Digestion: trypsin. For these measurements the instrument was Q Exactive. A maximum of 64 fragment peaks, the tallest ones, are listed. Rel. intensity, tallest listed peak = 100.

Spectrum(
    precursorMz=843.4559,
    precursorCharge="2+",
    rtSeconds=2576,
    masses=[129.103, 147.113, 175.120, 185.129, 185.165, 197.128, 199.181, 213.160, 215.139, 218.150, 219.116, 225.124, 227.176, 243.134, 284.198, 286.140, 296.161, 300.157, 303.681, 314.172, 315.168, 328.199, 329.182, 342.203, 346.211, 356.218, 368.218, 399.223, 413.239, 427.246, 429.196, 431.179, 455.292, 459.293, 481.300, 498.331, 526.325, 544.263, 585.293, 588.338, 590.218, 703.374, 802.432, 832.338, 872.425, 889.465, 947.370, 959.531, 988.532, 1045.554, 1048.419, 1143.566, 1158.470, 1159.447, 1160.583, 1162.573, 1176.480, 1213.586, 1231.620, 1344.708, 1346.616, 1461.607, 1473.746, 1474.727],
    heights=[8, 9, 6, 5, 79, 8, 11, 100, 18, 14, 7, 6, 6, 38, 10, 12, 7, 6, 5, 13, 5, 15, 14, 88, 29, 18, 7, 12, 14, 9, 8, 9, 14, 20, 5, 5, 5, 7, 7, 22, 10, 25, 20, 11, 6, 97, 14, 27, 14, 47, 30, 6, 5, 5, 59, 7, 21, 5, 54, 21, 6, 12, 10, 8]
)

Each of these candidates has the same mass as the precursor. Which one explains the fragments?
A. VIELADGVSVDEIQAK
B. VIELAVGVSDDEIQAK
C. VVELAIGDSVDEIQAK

Answer: A, VIELADGVSVDEIQAK.

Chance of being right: 0.99
Fragment annotation: 147.113 [y1+ +K], 218.150 [y2+ +A], 346.211 [y3+ +Q], 459.293 [y4+ +I], 588.338 [y5+ +E], 802.432 [y7+ +VD], 889.465 [y8+ +S], 988.532 [y9+ +V], 1045.554 [y10+ +G], 1160.583 [y11+ +D], 1231.620 [y12+ +A], 1344.708 [y13+ +L], 1473.746 [y14+ +E], 213.160 [b2+ +VI], 342.203 [b3+ +E], 455.292 [b4+ +L], 526.325 [b5+ +A], 129.103 [y1-H2O+], 328.199 [y3-H2O+], 329.182 [y3-NH3+], 1143.566 [y11-NH3+], 185.165 [a2+], 498.331 [a5+], 185.129 [internal LA], 215.139 [internal IE-CO], 225.124 [internal IE-H2O], 243.134 [internal IE], 296.161 [internal ELA-H2O], 300.157 [internal LAD], 314.172 [internal ELA], 356.218 [internal IEL], 429.196 [internal ELAD], 431.179 [internal SVDE]